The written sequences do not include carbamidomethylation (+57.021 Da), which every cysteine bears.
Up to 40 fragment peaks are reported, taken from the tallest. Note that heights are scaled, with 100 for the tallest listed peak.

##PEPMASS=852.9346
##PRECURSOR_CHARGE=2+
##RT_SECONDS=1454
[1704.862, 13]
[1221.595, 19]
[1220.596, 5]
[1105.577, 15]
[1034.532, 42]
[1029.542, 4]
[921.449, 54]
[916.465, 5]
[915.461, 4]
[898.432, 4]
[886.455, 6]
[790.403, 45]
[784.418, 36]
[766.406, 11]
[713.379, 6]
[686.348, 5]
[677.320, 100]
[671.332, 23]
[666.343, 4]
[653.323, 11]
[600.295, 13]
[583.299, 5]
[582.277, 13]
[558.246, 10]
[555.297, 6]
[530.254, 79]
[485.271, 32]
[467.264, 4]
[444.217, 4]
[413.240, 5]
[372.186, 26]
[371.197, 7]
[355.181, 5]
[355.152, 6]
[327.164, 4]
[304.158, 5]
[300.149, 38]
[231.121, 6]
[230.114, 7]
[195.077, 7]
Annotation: 304.16 y2 +ER | 530.25 y4 +PE | 677.32 y5 +F | 790.40 y6 +I | 921.45 y7 +M | 1034.53 y8 +L | 1105.58 y9 +A | 1220.60 y10 +D | 230.11 b2 +TQ | 372.19 b4 +AA | 485.27 b5 +L | 600.30 b6 +D | 671.33 b7 +A | 784.42 b8 +L | 915.46 b9 +M | 467.26 b5-18 | 582.28 b6-18 | 653.32 b7-18 | 766.41 b8-18 | 898.43 b9-17 | 1704.86 p | 413.24 internal-LDAL | 916.47 b9 isotope
First choice: TQAALDALMIFPEER, 99%
Modified residues: none | Molecular formula: C75H121N19O24S | Mass error: -0.4 ppm | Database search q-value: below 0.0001 | Protein match: Polyprenyl synthetase (Amuc_1264, B2URK4) | Protein positions: 267-281 | Species: Akkermansia muciniphila | Neutral mass: 1703.855 Da | Stretches of unproven order: T1-Q2, P12-E13, E14-R15

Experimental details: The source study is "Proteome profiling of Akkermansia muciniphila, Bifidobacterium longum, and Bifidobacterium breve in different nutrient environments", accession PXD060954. Sample species: Akkermansia muciniphila ATCC BAA-835. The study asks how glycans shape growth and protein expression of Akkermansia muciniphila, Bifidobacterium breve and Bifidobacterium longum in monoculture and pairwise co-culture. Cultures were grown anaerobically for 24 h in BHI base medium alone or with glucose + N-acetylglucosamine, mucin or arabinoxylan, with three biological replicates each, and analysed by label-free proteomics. Experimental condition: strain: ATCC BAA-835; treatment: monoculture; medium: BHI base medium; material: cell pellet; time: 24 h. The digesting enzyme was trypsin. MS used: timsTOF Pro.